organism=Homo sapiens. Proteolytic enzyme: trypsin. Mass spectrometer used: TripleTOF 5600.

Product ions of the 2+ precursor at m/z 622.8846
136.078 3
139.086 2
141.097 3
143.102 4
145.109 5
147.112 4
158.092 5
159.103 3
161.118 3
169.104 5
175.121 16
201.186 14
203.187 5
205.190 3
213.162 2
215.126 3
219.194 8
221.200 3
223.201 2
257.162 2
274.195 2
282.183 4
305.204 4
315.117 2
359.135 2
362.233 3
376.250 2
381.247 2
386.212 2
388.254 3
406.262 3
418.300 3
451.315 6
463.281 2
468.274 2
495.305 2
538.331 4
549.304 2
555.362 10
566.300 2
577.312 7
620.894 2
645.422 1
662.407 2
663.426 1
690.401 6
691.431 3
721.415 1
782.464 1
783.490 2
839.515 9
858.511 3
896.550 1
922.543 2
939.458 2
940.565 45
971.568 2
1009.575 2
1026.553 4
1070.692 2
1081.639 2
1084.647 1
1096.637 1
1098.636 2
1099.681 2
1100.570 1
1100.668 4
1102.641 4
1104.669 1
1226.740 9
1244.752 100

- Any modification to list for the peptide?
  Yes, an iTRAQ 8-plex tag on the N-terminus.

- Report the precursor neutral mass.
  Using (m/z − 1.00728) × 2, the mass is 1243.755 Da.

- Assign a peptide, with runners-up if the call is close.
  #1 (itraq8)-TGNIPALVR, probability 0.99

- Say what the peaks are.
  * 175.121 = y1
* 555.362 = y5
* 839.515 = y8
* 406.262 = b1
* 463.281 = b2
* 690.401 = b4
* 858.511 = b6
* 971.568 = b7
* 158.092 = y1-17
* 257.162 = y2-17
* 538.331 = y5-17

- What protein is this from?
  Exportin-2 (CSE1L, P55060), residues 698 to 706.

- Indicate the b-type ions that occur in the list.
  b1, b2, b4, b6 and b7.

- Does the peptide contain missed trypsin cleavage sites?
  Missed sites: 0.